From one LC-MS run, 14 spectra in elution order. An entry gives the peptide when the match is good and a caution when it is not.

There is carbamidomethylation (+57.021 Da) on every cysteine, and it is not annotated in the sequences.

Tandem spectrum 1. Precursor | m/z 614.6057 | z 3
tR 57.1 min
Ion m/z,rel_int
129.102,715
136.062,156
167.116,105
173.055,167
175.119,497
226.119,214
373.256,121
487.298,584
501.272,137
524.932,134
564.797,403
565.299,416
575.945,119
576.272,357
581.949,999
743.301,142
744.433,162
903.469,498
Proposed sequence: GDES(+79.97)RSEEQEKNVVR, probability 0.55; GDESRS(+79.97)EEQEKNVVR, probability 0.30
Neutral mass: 1840.795 Da
Annotation for the first candidate: 173.055: b2 | 175.119: y1 | 373.256: y3 | 487.298: y4 | 501.272: y8++ | 581.949: prec-H3PO4+++ | 743.301: b7-H3PO4 | 744.433: y6

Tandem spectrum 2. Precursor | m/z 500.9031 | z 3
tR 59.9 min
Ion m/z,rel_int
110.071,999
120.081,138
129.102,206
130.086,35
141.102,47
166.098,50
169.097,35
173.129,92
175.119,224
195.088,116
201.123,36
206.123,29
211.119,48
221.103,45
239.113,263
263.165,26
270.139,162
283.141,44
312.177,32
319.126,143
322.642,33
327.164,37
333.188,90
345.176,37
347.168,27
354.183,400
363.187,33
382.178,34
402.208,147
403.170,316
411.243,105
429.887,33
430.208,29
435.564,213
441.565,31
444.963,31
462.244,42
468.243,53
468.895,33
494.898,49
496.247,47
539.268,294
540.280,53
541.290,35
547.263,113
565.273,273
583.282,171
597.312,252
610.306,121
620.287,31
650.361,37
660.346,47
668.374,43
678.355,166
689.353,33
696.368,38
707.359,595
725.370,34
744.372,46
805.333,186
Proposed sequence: HTTVGSIPAHS(+79.97)TGR, probability 0.98
Cleavages seen: 7 of 13 | Neutral mass: 1499.687 Da
Annotation: 110.071: immonium H | 141.102: int PA-CO | 169.097: int PA | 173.129: int TV-CO | 175.119: y1 | 201.123: int TV | 211.119: a2 | 221.103: b2-H2O | 239.113: b2 | 270.139: y5-H3PO4++ | 283.141: b6-H2O++ | 319.126: y5++ | 333.188: y3 | 345.176: int TVGS | 354.183: y7-H3PO4++ | 402.208: y4-H3PO4 | 403.170: y7++ | 468.243: prec-H3PO4+++ | 494.898: prec-H2O+++ | 496.247: b5 | 539.268: y5-H3PO4 | 565.273: b6-H2O | 583.282: b6 | 610.306: y6-H3PO4 | 668.374: a7 | 678.355: b7-H2O | 696.368: b7 | 707.359: y7-H3PO4 | 805.333: y7

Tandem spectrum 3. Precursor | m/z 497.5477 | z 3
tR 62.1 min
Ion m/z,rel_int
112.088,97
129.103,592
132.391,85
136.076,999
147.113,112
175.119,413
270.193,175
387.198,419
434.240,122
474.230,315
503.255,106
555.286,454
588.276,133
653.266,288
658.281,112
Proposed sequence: RIS(+79.97)TDYSNSPDR, probability 0.75; RIST(+79.97)DYSNSPDR, probability 0.20
Neutral mass: 1489.621 Da
Annotation for the first candidate: 112.088: immonium R-NH3 | 136.076: immonium Y | 175.119: y1 | 270.193: b2 | 387.198: y3 | 474.230: y4 | 555.286: b5-H3PO4 | 588.276: y5 | 653.266: b5 | 658.281: y6-NH3

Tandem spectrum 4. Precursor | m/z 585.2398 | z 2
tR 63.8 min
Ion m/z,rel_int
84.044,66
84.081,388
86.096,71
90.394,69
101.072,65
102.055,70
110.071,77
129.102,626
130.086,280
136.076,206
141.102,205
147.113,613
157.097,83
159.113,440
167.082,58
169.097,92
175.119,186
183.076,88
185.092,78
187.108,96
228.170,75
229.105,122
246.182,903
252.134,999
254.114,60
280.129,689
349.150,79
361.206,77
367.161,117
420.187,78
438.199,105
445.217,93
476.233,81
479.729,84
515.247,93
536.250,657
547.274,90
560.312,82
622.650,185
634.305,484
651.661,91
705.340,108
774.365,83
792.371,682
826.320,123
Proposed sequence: (+42.01)-AS(+79.97)PSASADDVK, probability 0.99
Cleavages seen: 9 of 10 | Neutral mass: 1168.465 Da
Annotation: 84.081: immonium K-NH3 | 129.102: y1-H2O | 130.086: y1-NH3 | 147.113: y1 | 157.097: int PS-CO | 167.082: int PS-H2O | 183.076: b2-H3PO4 | 185.092: int PS | 228.170: y2-H2O | 246.182: y2 | 280.129: b3-H3PO4 | 361.206: y3 | 367.161: b4-H3PO4 | 438.199: b5-H3PO4 | 445.217: y9++ | 476.233: y4 | 479.729: y10-H3PO4++ | 536.250: prec-H3PO4++ | 547.274: y5 | 634.305: y6 | 705.340: y7 | 774.365: y8-H2O | 792.371: y8 | 826.320: b9-H3PO4

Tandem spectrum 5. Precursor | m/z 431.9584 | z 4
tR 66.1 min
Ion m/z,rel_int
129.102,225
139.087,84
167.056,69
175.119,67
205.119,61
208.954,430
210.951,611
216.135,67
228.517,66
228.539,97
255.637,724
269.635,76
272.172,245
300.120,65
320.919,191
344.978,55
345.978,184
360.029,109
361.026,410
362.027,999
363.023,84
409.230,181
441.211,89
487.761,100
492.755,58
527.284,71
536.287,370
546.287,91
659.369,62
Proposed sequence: SKSSS(+79.97)PPSDLLHHPR, probability 0.55; SKS(+79.97)SSPPSDLLHHPR, probability 0.20; SKSS(+79.97)SPPSDLLHHPR, probability 0.20; S(+79.97)KSSSPPSDLLHHPR, probability 0.05
Neutral mass: 1723.804 Da
Annotation for the first candidate: 175.119: y1 | 205.119: y3++ | 216.135: b2 | 272.172: y2 | 300.120: int PSD | 409.230: y3 | 487.761: y8++ | 527.284: y9-H2O++ | 536.287: y9++ | 546.287: y4 | 659.369: y5

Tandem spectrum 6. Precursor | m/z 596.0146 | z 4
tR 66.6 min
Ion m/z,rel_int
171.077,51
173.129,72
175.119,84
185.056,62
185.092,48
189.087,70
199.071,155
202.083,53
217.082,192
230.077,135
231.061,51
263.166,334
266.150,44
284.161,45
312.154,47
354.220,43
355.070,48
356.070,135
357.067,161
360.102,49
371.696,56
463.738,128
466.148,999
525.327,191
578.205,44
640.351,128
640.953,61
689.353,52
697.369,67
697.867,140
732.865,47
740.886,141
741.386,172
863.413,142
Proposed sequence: ESINDDESNSENNKLS(+79.97)PPRR, probability 0.85; ESINDDESNS(+79.97)ENNKLSPPRR, probability 0.05
Cleavages seen: 3 of 19 | Neutral mass: 2380.029 Da
Annotation for the first candidate: 175.119: y1 | 189.087: a2 | 199.071: b2-H2O | 217.082: b2 | 263.166: y4++ | 312.154: b3-H2O | 354.220: y6-H3PO4++ | 360.102: int DDE | 525.327: y4 | 640.351: y11-H3PO4++ | 697.369: y12-H3PO4++ | 740.886: y13-H3PO4++ | 741.386: y13-H3PO4++ iso1

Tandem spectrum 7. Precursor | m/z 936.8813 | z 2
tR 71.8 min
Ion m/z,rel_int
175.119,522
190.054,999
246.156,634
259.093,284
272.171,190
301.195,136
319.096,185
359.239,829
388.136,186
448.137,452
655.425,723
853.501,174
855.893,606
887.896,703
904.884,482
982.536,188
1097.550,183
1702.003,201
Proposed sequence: (+42.01)-M(+15.99)EEETDEES(+79.97)PAKIAR, probability 0.99
Cleavages seen: 7 of 14 | Neutral mass: 1871.748 Da
Annotation: 175.119: y1 | 190.054: b1 | 246.156: y2 | 259.093: int EE | 319.096: b2 | 359.239: y3 | 388.136: int EEE | 448.137: b3 | 655.425: y6 | 887.896: prec-H3PO4++ | 904.884: prec-CH4SO++ | 982.536: y9-H3PO4 | 1097.550: y10-H3PO4

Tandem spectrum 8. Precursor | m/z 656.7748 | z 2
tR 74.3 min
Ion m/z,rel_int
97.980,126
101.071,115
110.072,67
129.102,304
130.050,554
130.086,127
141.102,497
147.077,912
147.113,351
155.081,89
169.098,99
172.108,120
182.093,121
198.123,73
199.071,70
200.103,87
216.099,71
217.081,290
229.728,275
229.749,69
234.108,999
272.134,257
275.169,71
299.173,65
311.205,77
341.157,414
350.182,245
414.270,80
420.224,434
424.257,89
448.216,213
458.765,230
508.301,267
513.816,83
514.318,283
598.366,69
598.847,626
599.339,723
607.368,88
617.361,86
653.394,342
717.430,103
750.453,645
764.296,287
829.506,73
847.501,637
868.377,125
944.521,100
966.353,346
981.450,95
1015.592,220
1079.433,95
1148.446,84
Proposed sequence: RDS(+79.97)PLDSDLSQ, probability 0.98
Cleavages seen: 5 of 10 | Neutral mass: 1311.535 Da
Annotation: 101.071: immonium Q | 130.050: y1-NH3 | 147.077: y1 | 216.099: y2-H2O | 217.081: y2-NH3 | 234.108: y2 | 272.134: b2 | 341.157: b3-H3PO4 | 764.296: b6 | 868.377: b8-H3PO4 | 966.353: b8 | 1079.433: b9

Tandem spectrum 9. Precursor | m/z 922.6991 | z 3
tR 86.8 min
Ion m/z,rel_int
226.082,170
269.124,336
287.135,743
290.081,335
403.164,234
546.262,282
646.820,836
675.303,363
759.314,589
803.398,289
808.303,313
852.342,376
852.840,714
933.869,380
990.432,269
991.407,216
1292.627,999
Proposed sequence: ATNLCELYADGNDDDS(+79.97)EKEQQDR, probability 0.90
Cleavages seen: 5 of 22 | Neutral mass: 2765.075 Da
Annotation: 269.124: b3-H2O | 287.135: b3 | 290.081: int CE | 403.164: int LCE | 546.262: y4 | 675.303: y5 | 759.314: y13-H3PO4++ | 803.398: y6 | 808.303: y13++ | 852.342: y15-H3PO4++ | 852.840: y15-H3PO4++ iso1 | 933.869: y16-H3PO4++

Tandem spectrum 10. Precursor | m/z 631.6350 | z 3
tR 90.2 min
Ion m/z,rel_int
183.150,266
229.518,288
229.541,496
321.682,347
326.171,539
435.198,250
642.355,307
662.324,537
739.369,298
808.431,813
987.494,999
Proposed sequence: RYDQVPIDPS(+79.97)PELQR, probability 0.90
Cleavages seen: 4 of 14 | Neutral mass: 1891.883 Da
Annotation: 321.682: y5++ | 326.171: int PID | 435.198: b3 | 642.355: y5 | 662.324: b5 | 808.431: y7-H3PO4 | 987.494: b8

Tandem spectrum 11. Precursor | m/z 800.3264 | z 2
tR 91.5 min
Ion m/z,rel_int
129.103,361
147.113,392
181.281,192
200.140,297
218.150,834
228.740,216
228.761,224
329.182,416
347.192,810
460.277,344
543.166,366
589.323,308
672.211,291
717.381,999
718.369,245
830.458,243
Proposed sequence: (+42.01)-SNS(+79.97)DDEIQEIEAK, probability 0.75; (+42.01)-S(+79.97)NSDDEIQEIEAK, probability 0.20
Neutral mass: 1598.638 Da
Annotation for the first candidate: 129.103: y1-H2O | 147.113: y1 | 200.140: y2-H2O | 218.150: y2 | 329.182: y3-H2O | 347.192: y3 | 460.277: y4 | 543.166: b5-H3PO4 | 589.323: y5 | 672.211: b6-H3PO4 | 717.381: y6 | 830.458: y7

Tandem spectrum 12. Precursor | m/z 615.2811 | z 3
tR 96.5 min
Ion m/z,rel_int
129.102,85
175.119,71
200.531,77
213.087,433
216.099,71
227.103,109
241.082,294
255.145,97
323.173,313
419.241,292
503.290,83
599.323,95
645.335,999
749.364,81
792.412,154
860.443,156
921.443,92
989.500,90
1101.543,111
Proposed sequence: TNKTAT(+79.97)PEEFPEFPR, probability 0.85; TNKT(+79.97)ATPEEFPEFPR, probability 0.15
Cleavages seen: 6 of 14 | Neutral mass: 1842.821 Da
Annotation for the first candidate: 175.119: y1 | 216.099: b2 | 227.103: int PE | 255.145: y2-NH3 | 323.173: y5++ | 419.241: y3 | 599.323: b6-H3PO4 | 645.335: y5 | 792.412: y6 | 921.443: y7

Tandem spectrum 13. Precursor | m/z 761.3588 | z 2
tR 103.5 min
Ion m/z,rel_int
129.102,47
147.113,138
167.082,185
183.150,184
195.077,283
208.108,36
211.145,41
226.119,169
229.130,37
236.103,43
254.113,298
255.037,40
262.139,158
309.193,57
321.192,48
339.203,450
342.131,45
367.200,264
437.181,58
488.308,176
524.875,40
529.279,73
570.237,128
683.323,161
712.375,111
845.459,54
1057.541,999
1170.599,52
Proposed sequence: SS(+79.97)PLPDEEVLLDK, probability 0.85; S(+79.97)SPLPDEEVLLDK, probability 0.10
Cleavages seen: 6 of 12 | Neutral mass: 1520.703 Da
Annotation for the first candidate: 129.102: y1-H2O | 147.113: y1 | 183.150: int PL-CO | 211.145: int PL | 254.113: b3-H3PO4 | 255.037: b2 | 262.139: y2 | 342.131: int PDE | 367.200: b4-H3PO4 | 488.308: y4 | 529.279: y9++ | 570.237: int PDEEV | 683.323: int PDEEVL | 712.375: prec-H3PO4++ | 845.459: y7 | 1057.541: y9

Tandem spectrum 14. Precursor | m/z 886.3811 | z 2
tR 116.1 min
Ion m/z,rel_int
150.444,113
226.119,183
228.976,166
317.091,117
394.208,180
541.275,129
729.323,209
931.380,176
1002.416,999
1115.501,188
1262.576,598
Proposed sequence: VS(+79.97)SGVFIASDYDEFR, probability 0.45; VSS(+79.97)GVFIASDYDEFR, probability 0.40
Neutral mass: 1770.748 Da
Annotation for the first candidate: 729.323: y5 | 931.380: y7 | 1002.416: y8 | 1115.501: y9 | 1262.576: y10

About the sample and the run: The analysed material came from Caenorhabditis elegans. The study asks how C. elegans encodes a learned salt concentration, and seeks neuronal targets of the kinase PKC-1. Neuron-specific proteins were biotinylated by pan-neuronal TurboID and enriched with streptavidin. Total and phosphopeptide profiles were then compared between pkc-1 loss-of-function mutants and worms expressing gain-of-function pkc-1 pan-neuronally, in triplicate. Young adult worms sonicated in PTS buffer; biotinylated proteins enriched on streptavidin agarose; reduced, alkylated, trypsin digested, detergent removed, C18 desalted. Experimental condition: material: whole animals, neuronal proteins labelled by TurboID; genotype: pan-neuronal pkc-1(A160E) gain of function; pan-neuronal TurboID; time: young adult; extract: streptavidin-enriched proteins, phosphopeptides. Protein digestion was performed with trypsin. Spectra were acquired by HCD fragmentation; the instrument was Q Exactive HF.